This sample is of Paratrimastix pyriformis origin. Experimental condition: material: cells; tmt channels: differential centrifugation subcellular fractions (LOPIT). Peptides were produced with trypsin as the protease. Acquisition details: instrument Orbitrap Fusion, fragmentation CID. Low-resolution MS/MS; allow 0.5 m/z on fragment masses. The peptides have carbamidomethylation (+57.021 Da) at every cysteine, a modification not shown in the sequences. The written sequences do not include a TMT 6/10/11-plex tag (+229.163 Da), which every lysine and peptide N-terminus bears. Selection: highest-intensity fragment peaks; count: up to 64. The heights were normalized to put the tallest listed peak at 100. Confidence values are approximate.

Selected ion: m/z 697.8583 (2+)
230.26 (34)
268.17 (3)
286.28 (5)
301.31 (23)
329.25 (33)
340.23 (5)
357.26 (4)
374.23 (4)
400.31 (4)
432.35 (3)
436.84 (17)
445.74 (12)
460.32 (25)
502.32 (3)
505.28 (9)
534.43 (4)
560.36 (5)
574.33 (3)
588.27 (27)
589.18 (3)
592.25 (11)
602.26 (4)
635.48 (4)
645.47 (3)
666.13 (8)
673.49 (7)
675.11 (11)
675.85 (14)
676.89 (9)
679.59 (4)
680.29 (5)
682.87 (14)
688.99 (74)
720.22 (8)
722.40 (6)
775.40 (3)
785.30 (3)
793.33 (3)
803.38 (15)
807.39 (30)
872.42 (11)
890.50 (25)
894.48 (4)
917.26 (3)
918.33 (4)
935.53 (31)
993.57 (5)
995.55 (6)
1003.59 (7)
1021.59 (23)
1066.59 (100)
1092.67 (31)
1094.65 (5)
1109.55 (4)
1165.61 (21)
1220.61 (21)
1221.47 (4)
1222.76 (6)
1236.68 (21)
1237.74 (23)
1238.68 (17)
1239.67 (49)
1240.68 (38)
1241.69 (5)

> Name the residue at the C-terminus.
Arginine (R)

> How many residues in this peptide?
A total of 10 residues.

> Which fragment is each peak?
374.23 [y3]; 505.28 [y4]; 592.25 [y5]; 720.22 [y6]; 807.39 [y7]; 935.53 [y8]; 1066.59 [y9]; 329.25 [b1]; 460.32 [b2]; 588.27 [b3]; 675.11 [b4]; 803.38 [b5]; 890.50 [b6]; 1021.59 [b7]; 1092.67 [b8]; 1220.61 [b9]; 286.28 [y2-NH3]; 357.26 [y3-NH3]; 574.33 [y5-H2O]; 872.42 [b6-H2O]; 1003.59 [b7-H2O]; 301.31 [a1]; 432.35 [a2]; 560.36 [a3]; 775.40 [a5]; 993.57 [a7]; 688.99 [p-H2O++]; 589.18 [b3 isotope]; 1221.47 [b9 isotope]

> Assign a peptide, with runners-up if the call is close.
- VMQSQSMAQR: high

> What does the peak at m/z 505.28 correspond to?
m/z 505.28 is labelled y4, which refers to the last 4 residues (MAQR), charge 1+.